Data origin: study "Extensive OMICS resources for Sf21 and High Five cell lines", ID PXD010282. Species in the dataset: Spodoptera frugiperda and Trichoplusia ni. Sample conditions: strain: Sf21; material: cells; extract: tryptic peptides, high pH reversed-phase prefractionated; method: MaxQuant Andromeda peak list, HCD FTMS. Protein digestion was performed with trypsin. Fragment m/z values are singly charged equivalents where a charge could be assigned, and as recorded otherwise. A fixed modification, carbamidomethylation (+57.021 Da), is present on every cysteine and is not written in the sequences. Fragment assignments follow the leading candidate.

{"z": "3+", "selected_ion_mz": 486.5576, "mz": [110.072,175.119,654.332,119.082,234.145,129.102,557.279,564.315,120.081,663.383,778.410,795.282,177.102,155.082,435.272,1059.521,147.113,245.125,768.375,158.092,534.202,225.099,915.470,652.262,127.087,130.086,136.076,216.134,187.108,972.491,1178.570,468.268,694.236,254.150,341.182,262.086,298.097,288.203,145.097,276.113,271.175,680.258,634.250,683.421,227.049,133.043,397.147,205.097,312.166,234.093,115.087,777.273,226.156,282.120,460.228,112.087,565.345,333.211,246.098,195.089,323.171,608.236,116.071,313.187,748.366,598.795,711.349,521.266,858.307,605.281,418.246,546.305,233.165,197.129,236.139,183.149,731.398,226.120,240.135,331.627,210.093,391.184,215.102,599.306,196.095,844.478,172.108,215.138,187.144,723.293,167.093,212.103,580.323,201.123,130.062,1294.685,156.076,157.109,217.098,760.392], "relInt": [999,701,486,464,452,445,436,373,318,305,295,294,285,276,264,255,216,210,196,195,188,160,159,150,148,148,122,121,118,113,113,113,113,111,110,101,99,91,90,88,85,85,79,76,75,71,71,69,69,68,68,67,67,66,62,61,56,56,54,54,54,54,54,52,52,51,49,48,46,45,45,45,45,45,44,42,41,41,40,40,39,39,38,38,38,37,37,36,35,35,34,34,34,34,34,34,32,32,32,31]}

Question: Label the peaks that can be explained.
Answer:
y1	175.119
y2	288.203
y3	435.272
y4	564.315
y5	663.383
y6	778.410
y7	915.470
y8	972.491
y9	1059.521
y10++	598.795
b2	262.086
b6	680.258
b7	795.282
y1-H2O	157.109
y1-NH3	158.092
y2-NH3	271.175
y3-NH3	418.246
y4-H2O	546.305
y10-H2O	1178.570
b6-H2O++	331.627
b7-H2O	777.273
a2	234.093
a6	652.262
int HSG	282.120
int SGHD	397.147
immonium H	110.072
immonium R-NH3	112.087
immonium F	120.081
immonium C(cam)	133.043

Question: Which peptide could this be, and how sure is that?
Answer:
  TCHSGHDVEFIR: 0.99

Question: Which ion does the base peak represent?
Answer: It is immonium H at m/z 110.072: the immonium ion of histidine.

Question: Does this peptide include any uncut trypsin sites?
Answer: No missed cleavages.

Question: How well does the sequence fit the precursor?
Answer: The m/z calculates to 486.5579, so the error is -0.5 ppm.

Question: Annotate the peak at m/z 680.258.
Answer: At m/z 680.258: b6, corresponding to the first 6 residues (TCHSGH), charge 1+.